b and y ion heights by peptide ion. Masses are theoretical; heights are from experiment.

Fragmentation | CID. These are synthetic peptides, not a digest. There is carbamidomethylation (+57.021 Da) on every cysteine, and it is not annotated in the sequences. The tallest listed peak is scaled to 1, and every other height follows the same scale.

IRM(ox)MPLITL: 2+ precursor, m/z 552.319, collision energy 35
233.15; 0.45 y2
270.19; 0.03 b2
346.23; 0.06 y3
379.71; 0.03 b6^2
417.23; 0.02 b3
436.25; 0.30 b7^2
486.77; 1.00 b8^2
495.78; 0.10 y8^2
758.41; 0.16 b6
834.45; 0.02 y7
871.49; 0.97 b7
972.54; 0.07 b8

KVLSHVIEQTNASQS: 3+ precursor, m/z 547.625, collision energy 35
234.11; 0.04 y2
321.14; 0.02 y3
332.71; 0.02 b6^2
389.25; 0.06 b7^2
453.77; 0.06 b8^2
517.80; 0.07 b9^2
565.35; 0.02 b5
568.33; 0.07 b10^2
625.35; 0.19 b11^2
660.87; 0.37 b12^2
664.41; 0.02 b6
704.38; 0.55 b13^2
756.89; 0.04 y14^2
768.41; 1.00 b14^2
777.50; 0.01 b7

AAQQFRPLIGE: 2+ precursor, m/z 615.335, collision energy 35
205.08; 0.17 y2
271.14; 0.05 b3
318.17; 0.10 y3
399.20; 0.08 b4
400.21; 0.02 b7^2
416.24; 0.02 y7^2
431.25; 0.02 y4
456.76; 0.10 b8^2
480.27; 0.03 y8^2
513.30; 0.80 b9^2
528.30; 0.88 y5
541.81; 0.50 b10^2
544.30; 0.35 y9^2
546.27; 0.23 b5
579.82; 0.08 y10^2
684.40; 0.45 y6
702.37; 1.00 b6
799.42; 0.05 b7
831.47; 0.34 y7
912.51; 0.29 b8
959.53; 0.23 y8
1025.59; 0.57 b9
1082.61; 0.11 b10
1087.59; 0.02 y9

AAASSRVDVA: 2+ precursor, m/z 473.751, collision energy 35
143.08; 0.05 b2
189.12; 0.07 y2
214.12; 0.07 b3
301.15; 0.09 b4
304.15; 0.02 y3
379.69; 0.15 b8^2
388.18; 0.03 b5
403.22; 0.63 y4
429.23; 1.00 b9^2
438.23; 0.10 y9^2
544.28; 0.10 b6
559.32; 0.11 y5
643.35; 0.11 b7
646.35; 0.29 y6
733.38; 0.27 y7
758.38; 0.24 b8
804.42; 0.34 y8
857.45; 0.08 b9

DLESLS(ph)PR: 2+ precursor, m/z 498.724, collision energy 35
175.12; 0.17 y1
229.12; 0.58 b2
272.17; 0.39 y2
276.63; 0.03 y4^2
320.15; 0.01 y5^2
358.16; 0.43 b3
384.67; 0.32 y6^2
439.17; 0.66 y3
441.21; 0.25 y7^2
445.19; 0.32 b4
552.25; 0.23 y4
558.28; 0.17 b5
639.29; 1.00 y5
725.28; 0.05 b6
768.33; 0.82 y6
822.33; 0.05 b7

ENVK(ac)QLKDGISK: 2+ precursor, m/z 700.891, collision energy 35
234.14; 0.44 y2
244.09; 0.13 b2
324.19; 0.02 y6^2
343.16; 0.09 b3
347.23; 0.05 y3
404.25; 1.00 y4
441.76; 0.03 b7^2
499.27; 0.01 b8^2
513.27; 0.20 b4
519.28; 0.69 y5
527.78; 0.05 b9^2
529.81; 0.54 y9^2
579.35; 0.74 y10^2
584.32; 0.05 b10^2
627.84; 0.13 b11^2
636.37; 0.54 y11^2
641.33; 0.23 b5
647.37; 0.81 y6
754.41; 0.36 b6
760.46; 0.75 y7
882.50; 0.05 b7
888.51; 0.80 y8
997.53; 0.97 b8
1054.55; 0.11 b9
1058.62; 0.74 y9
1157.69; 0.16 y10
1167.64; 0.65 b10
1254.67; 0.24 b11
1271.73; 0.01 y11

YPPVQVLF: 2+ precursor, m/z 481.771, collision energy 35
166.09; 0.36 y1
279.17; 0.13 y2
378.24; 0.08 y3
457.24; 0.03 b4
506.30; 0.04 y4
585.30; 0.15 b5
684.37; 0.40 b6
797.46; 1.00 b7
799.47; 0.02 y7

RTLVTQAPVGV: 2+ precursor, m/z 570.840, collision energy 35
175.11; 0.03 y2
258.16; 0.01 b2
274.18; 0.01 y3
371.23; 0.72 y4
385.73; 0.08 b7^2
434.26; 0.25 b8^2
442.27; 0.29 y5
470.31; 0.37 b4
483.79; 0.37 b9^2
512.30; 0.89 b10^2
671.37; 0.20 y7
699.41; 0.29 b6
770.44; 1.00 y8
867.50; 0.02 b8
966.57; 0.27 b9
1023.59; 0.06 b10

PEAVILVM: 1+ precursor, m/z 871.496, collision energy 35
298.14; 0.09 b3
397.21; 0.18 b4
475.29; 0.02 y4
510.29; 0.26 b5
623.38; 0.77 b6
645.40; 0.01 y6
722.44; 1.00 b7

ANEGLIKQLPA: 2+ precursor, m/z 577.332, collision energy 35
187.11; 0.25 y2
300.19; 0.03 y3
315.13; 0.02 b3
335.22; 0.05 y6^2
428.25; 0.02 y4
484.79; 0.05 y9^2
485.24; 0.08 b5
532.81; 0.09 b10^2
541.81; 0.04 y10^2
556.35; 0.16 y5
598.32; 0.05 b6
669.43; 0.11 y6
726.41; 0.02 b7
782.51; 0.03 y7
839.53; 0.05 y8
854.47; 0.06 b8
967.56; 1.00 b9
968.58; 0.47 y9

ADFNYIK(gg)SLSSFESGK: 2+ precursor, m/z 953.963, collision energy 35
291.17; 0.07 y3
334.14; 0.01 b3
420.21; 0.09 y4
448.18; 0.06 b4
567.28; 0.13 y5
583.80; 0.06 b9^2
592.30; 0.02 y10^2
611.25; 0.28 b5
648.84; 0.04 y11^2
654.31; 0.37 y6
724.33; 0.18 b6
730.38; 0.09 y12^2
741.34; 0.73 y7
787.40; 0.15 y13^2
852.40; 0.12 b14^2
854.43; 0.32 y8
860.93; 0.61 y14^2
880.91; 0.01 b15^2
918.44; 0.04 y15^2
941.46; 0.98 y9
966.47; 0.15 b7
1053.50; 0.07 b8
1166.58; 0.21 b9
1183.60; 1.00 y10
1253.62; 0.11 b10
1296.68; 0.51 y11
1340.65; 0.04 b11
1459.74; 0.17 y12
1487.72; 0.07 b12
1573.79; 0.02 y13
1616.76; 0.11 b13
1703.79; 0.04 b14
1760.81; 0.02 b15

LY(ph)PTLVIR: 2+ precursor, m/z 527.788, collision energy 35
175.12; 0.01 y1
288.20; 0.03 y2
301.21; 0.02 y5^2
349.73; 0.03 y6^2
357.12; 0.54 b2
387.27; 0.05 y3
471.25; 0.03 y7^2
500.36; 0.03 y4
555.22; 0.01 b4
601.40; 0.02 y5
668.31; 0.02 b5
698.46; 1.00 y6
767.37; 0.02 b6
880.46; 0.01 b7
941.49; 0.02 y7

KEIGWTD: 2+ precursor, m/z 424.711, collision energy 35
134.04; 0.20 y1
235.09; 0.76 y2
258.14; 0.04 b2
358.19; 0.13 b6^2
371.23; 0.35 b3
478.19; 0.16 y4
591.28; 0.15 y5
614.33; 1.00 b5
715.38; 0.82 b6

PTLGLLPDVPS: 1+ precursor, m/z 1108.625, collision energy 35
369.21; 0.01 b4
482.30; 0.04 b5
514.25; 0.08 y5
595.38; 0.36 b6
627.33; 0.04 y6
692.43; 0.02 b7
740.42; 0.01 y7
807.46; 0.13 b8
906.53; 1.00 b9
910.52; 0.01 y9
1003.58; 0.14 b10